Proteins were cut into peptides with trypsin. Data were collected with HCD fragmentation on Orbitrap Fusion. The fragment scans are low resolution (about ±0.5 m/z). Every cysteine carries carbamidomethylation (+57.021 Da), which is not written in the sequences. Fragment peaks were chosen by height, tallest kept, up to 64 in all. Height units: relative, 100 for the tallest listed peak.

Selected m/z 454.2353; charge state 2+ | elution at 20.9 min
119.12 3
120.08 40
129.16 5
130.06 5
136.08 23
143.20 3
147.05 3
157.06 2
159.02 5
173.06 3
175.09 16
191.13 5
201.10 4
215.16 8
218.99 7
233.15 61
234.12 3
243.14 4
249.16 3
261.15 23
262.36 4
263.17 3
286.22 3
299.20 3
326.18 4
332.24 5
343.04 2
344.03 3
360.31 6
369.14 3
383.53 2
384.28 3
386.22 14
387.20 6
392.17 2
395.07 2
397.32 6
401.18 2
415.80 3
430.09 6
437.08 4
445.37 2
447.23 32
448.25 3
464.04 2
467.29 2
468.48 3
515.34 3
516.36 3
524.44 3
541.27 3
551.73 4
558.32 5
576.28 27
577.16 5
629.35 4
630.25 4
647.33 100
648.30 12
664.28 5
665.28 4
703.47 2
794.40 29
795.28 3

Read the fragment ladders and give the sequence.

Precursor: m/z 454.2353; charge: 2+; neutral mass: 906.456 Da.

y series, C-terminal end first, starting from the mass of water plus a proton (19.018):
y1 175.09: +156.07 = R
y3 360.31: +185.22 = possibly A + N, or G + K/Q
y4 447.23: +86.92 = S
y5 576.28: +129.05 = E
y6 647.33: +71.05 = A
y7 794.40: +147.07 = F
Beyond the last y ion, up to the whole peptide (MH+): 113.06 = L/I

b series, read from the N-terminus, starting from a proton (1.007):
b2 261.15: +260.14 = possibly E + M, or F + L/I, or L/I + M(+15.99), or P + Y
b3 332.24: +71.09 = A

Partial sequence: LFAES{185.22}R. Leu and Ile weigh the same, so both are written L.

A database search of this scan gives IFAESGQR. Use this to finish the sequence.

The gap of 185.22 is GQ, calculated 185.080.
Its calculated mass is 906.456 Da, and the precursor gives 906.456.

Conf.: 0.99
Ions assigned:
175.09 → y1
360.31 → y3
447.23 → y4
576.28 → y5
647.33 → y6
794.40 → y7
261.15 → b2
332.24 → b3
215.16 → y4-H2O++
558.32 → y5-H2O
629.35 → y6-H2O
630.25 → y6-NH3
243.14 → b2-H2O
233.15 → a2
120.08 → immonium F
448.25 → y4 isotope
577.16 → y5 isotope
648.30 → y6 isotope
795.28 → y7 isotope